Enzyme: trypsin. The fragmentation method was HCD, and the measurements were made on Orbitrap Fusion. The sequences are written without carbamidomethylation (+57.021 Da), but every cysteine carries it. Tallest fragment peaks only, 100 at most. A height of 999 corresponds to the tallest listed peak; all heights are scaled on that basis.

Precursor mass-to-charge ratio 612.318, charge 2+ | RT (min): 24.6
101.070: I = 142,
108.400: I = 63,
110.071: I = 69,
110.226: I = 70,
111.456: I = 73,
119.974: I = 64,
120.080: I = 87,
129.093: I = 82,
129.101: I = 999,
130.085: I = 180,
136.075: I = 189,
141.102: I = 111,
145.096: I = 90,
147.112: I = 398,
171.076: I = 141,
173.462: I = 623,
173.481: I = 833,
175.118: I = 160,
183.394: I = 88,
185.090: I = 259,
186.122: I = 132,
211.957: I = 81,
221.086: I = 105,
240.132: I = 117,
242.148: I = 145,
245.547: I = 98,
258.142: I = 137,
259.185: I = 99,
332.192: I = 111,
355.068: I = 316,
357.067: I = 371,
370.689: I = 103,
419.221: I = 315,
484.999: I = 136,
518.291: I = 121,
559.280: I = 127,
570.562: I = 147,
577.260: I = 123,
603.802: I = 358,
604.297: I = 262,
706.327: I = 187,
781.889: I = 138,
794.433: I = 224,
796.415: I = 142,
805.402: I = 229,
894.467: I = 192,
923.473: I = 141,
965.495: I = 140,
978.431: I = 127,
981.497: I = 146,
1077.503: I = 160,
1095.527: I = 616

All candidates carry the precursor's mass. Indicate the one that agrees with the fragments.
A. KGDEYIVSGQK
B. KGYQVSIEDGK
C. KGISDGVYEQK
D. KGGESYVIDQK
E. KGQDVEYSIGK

A fits best.

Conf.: 99%
Matched peaks: 101.070 imm. Q | 129.101 y1-H2O+ | 130.085 y1-NH3+ | 136.075 imm. Y | 147.112 y1+ | 186.122 b2+ | 258.142 y2-NH3+ | 332.192 y3+ | 419.221 y4+ | 518.291 y5+ | 603.802 p-NH3++ | 706.327 b6+ | 794.433 y7+ | 805.402 b7+ | 923.473 y8+ | 1077.503 b10+ | 1095.527 y10+